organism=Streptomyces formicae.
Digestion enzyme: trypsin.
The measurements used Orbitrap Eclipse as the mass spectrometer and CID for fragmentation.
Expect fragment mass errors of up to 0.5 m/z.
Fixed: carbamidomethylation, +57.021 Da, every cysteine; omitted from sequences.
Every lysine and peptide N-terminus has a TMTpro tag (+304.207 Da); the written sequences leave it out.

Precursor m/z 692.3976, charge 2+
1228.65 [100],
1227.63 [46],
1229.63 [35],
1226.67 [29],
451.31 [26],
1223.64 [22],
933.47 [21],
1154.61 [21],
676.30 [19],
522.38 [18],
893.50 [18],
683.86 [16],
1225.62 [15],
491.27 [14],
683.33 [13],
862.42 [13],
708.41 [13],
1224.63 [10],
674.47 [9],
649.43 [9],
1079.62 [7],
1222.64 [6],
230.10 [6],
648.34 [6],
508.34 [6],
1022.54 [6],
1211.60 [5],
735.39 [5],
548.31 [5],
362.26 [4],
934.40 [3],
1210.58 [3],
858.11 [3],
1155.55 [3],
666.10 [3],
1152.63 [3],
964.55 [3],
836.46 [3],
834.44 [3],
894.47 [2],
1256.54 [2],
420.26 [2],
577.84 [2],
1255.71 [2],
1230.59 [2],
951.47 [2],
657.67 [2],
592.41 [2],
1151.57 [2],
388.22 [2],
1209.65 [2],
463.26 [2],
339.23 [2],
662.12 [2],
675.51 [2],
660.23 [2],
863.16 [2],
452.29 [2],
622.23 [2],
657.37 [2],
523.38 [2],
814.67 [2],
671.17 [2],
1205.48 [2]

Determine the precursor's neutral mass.
Taking the proton mass 1.00728 off the m/z and then multiplying by 2 gives 1382.781 Da.

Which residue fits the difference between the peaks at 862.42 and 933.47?
The residue matching the gap of 71.05 is alanine (A), residue mass 71.04.

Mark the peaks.
451.31 = y(1), 522.38 = y(2), 708.41 = y(3), 836.46 = y(4), 893.50 = y(5), 1022.54 = y(6), 362.26 = b(1), 491.27 = b(2), 548.31 = b(3), 676.30 = b(4), 862.42 = b(5), 933.47 = b(6), 463.26 = a(2), 648.34 = a(4), 834.44 = a(5), 683.33 = precursor-H2O++, 452.29 = y(1) 13C, 523.38 = y(2) 13C, 894.47 = y(5) 13C, 934.40 = b(6) 13C

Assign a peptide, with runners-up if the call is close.
GEGQWAK 0.99

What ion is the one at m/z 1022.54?
m/z 1022.54, ion y(6), the last 6 residues (EGQWAK), charge 1+.

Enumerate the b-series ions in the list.
b1, b2, b3, b4, b5 and b6.